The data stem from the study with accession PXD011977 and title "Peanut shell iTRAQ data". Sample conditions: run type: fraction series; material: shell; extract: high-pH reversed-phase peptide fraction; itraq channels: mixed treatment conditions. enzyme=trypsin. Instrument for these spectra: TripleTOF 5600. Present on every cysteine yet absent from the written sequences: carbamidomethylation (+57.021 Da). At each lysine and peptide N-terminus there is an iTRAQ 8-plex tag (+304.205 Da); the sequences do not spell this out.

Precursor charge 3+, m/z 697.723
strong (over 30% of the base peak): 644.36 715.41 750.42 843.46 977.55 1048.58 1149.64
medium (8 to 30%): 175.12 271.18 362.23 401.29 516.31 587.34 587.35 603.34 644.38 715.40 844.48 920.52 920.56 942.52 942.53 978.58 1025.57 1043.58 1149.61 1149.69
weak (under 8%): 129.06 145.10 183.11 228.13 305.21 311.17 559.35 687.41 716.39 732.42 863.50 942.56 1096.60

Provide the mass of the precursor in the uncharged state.
With 1.00728 as the proton mass, (m/z − 1.00728) × 3 = 2090.147 Da.

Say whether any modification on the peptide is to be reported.
None.

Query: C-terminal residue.
R, arginine.

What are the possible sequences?
GPGAGAQVTAGGIFSDILR
Certainty: 0.99
Alternatives: none close

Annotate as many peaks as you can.
977.55 → y9
843.46 → b7
644.36 → b5
750.42 → y6
1048.58 → y10
715.41 → b6
362.23 → b1
587.35 → b4
516.31 → b3
920.52 → y8
401.29 → y3
603.34 → y5
715.40 → y14-H2O(2+)
175.12 → y1
1025.57 → b9-H2O
942.53 → b8
1043.58 → b9
1149.61 → y11
271.18 → y2-NH3
559.35 → a4
863.50 → y7
228.13 → internal QV
305.21 → whole tag
687.41 → a6
1096.60 → b10-H2O
129.06 → internal GA

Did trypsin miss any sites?
No.

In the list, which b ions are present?
b1, b3, b4, b5, b6, b7, b8 and b9.

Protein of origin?
ACT domain-containing protein (Ahy_B03g068763, A0A445AAT5), residues 905 to 923 (shared; other genes: 1).

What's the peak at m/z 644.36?
The ion b5 accounts for m/z 644.36: the first 5 residues (GPGAG), charge 1+.